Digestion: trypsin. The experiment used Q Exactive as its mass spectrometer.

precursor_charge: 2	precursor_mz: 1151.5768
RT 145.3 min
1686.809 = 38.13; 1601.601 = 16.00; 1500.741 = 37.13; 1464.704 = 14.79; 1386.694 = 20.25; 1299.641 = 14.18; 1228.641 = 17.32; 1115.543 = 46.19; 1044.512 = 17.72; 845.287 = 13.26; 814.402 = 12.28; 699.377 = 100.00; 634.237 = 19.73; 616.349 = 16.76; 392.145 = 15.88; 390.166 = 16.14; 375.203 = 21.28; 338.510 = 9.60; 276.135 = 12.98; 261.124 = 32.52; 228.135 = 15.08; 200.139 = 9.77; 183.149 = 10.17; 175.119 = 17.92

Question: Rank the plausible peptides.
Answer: NLFQLWNSALATEDPDAVAAR
Assignment confidence: 99%

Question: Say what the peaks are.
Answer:
m/z 175.119: y1
m/z 200.139: a2
m/z 228.135: b2
m/z 276.135: internal FQ
m/z 375.203: b3
m/z 616.349: b5
m/z 699.377: y7
m/z 814.402: y8
m/z 1044.512: y10
m/z 1115.543: y11
m/z 1228.641: y12
m/z 1299.641: y13
m/z 1386.694: y14
m/z 1500.741: y15
m/z 1686.809: y16

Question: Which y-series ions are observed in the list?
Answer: y1, y7, y8, y10, y11, y12, y13, y14, y15 and y16.

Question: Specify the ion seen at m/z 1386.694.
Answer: What appears at m/z 1386.694 is y14, namely the last 14 residues (SALATEDPDAVAAR), charge 1+.

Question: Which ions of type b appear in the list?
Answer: b2, b3 and b5.